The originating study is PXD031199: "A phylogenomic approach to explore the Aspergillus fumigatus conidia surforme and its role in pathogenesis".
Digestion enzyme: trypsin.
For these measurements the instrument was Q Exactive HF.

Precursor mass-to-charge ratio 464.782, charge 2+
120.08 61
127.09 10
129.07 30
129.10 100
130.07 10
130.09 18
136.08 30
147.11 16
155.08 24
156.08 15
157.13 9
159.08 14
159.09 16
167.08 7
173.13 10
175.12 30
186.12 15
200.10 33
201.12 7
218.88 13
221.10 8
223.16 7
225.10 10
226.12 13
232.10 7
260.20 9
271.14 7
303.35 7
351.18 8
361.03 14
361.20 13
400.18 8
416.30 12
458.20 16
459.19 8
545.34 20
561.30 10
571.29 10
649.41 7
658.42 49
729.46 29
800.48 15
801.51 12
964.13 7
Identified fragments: y1 +K 147.11 | y2 +L 260.20 | y3 +R 416.30 | y4 +E 545.34 | y5 +L 658.42 | y6 +A 729.46 | b2 +GA 129.07 | b3 +A 200.10 | b4 +A 271.14 | y1-H2O 129.10 | y1-NH3 130.09
Candidates, best first: {"GAAALERLK": "99%"}
Elemental formula: C40H73N13O12
Calculated monoisotopic mass: 927.5502 Da
Matched intensity: 42%
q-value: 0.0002
Precursor neutral mass: 927.549 Da
Stretches of unproven order: G1-A2